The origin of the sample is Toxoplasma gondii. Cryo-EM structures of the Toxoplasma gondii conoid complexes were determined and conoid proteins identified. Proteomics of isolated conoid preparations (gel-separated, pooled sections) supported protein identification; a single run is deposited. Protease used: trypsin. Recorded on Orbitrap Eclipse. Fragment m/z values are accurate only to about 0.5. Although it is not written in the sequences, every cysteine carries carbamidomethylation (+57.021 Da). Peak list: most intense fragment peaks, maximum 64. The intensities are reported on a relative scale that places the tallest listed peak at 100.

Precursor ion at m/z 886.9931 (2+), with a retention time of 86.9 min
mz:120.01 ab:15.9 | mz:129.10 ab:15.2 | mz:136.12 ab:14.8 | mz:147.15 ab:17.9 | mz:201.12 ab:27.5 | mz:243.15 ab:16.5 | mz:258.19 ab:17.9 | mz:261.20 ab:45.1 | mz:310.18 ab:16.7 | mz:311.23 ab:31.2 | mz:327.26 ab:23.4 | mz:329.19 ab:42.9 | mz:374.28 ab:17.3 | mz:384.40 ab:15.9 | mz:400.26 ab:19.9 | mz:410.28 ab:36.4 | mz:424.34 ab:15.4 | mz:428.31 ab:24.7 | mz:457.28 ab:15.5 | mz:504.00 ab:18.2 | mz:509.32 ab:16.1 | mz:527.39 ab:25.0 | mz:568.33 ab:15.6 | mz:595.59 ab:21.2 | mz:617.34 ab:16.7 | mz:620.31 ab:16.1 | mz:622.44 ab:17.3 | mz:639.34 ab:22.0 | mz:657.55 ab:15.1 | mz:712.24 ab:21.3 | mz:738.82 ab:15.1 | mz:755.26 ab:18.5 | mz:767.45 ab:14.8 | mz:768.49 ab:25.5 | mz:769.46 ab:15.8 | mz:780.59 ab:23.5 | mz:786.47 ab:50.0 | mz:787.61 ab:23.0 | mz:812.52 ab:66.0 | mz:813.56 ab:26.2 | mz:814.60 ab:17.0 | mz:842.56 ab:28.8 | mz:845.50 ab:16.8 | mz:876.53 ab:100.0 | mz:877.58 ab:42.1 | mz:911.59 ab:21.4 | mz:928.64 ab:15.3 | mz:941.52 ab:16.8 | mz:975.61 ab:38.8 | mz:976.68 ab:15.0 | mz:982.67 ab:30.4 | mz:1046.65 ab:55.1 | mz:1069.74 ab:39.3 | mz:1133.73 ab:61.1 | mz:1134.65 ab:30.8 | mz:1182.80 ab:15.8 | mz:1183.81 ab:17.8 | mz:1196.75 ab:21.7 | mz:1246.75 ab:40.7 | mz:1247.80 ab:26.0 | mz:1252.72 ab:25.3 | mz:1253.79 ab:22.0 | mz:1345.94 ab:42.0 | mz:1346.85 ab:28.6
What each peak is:
- y7, 876.53
- y8 +V, 975.61
- y9 +A, 1046.65
- y10 +S, 1133.73
- y11 +L, 1246.75
- y12 +V, 1345.94
- b2 +TV, 201.12
- b3 +G, 258.19
- b4 +A, 329.19
- b5 +V, 428.31
- b6 +V, 527.39
- b4-H2O, 311.23
- b5-H2O, 410.28
- b6-H2O, 509.32
- b7-H2O, 622.44
- b9-H2O, 780.59
- a5, 400.26
- y7 13C, 877.58
- y10 13C, 1134.65
- y11 13C, 1247.80
- y12 13C, 1346.85
Proposed peptide: TVGAVVLSAVPAM[Oxidation]LCLR
Match confidence: confident, 99%
Chemical formula: C77H137N21O22S2 | Theoretical neutral mass: 1771.9688 Da | Precursor error: +1.6 ppm | Explained intensity: 44% | Protein match: Uncharacterized protein (TGME49_286650, S8F8D1)